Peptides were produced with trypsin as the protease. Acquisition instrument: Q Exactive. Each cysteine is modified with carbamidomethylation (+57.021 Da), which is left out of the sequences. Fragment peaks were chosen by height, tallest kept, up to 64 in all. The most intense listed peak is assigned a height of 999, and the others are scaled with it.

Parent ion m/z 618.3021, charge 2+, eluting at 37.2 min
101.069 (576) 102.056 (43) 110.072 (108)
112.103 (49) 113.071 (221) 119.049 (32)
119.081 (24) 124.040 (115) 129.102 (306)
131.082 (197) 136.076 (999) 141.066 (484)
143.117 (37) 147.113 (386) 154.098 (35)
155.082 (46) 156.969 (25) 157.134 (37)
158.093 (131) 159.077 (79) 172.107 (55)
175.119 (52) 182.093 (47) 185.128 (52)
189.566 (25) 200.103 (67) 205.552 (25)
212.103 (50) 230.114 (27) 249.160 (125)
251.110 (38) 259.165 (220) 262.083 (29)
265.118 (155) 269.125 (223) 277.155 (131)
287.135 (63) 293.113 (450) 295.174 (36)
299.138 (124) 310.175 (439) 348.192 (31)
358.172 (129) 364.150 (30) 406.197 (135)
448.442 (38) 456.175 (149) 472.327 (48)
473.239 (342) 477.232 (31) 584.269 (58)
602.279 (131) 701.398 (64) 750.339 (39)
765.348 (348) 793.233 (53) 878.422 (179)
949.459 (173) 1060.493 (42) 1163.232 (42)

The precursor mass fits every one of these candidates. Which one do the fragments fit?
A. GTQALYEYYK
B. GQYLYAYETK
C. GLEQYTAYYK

A
b and y ions matched in the spectrum: 10 for A, 1 for B and 3 for C.

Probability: 0.99
Marked peaks: [(147.113, "y1 +K"), (310.175, "y2 +Y"), (473.239, "y3 +Y"), (602.279, "y4 +E"), (765.348, "y5 +Y"), (878.422, "y6 +L"), (949.459, "y7 +A"), (159.077, "b2 +GT"), (287.135, "b3 +Q"), (358.172, "b4 +A"), (129.102, "y1-18"), (584.269, "y4-18"), (1060.493, "y8-17"), (141.066, "b2-18"), (269.125, "b3-18"), (131.082, "a2"), (157.134, "internal-AL-28"), (172.107, "internal-QA-28"), (185.128, "internal-AL"), (200.103, "internal-QA"), (212.103, "internal-TQ-18"), (230.114, "internal-TQ"), (249.160, "internal-LY-28"), (265.118, "internal-YE-28"), (277.155, "internal-LY"), (293.113, "internal-YE"), (348.192, "internal-ALY"), (406.197, "internal-LYE"), (456.175, "internal-YEY"), (477.232, "internal-ALYE"), (102.056, "Imm-E"), (136.076, "Imm-Y")]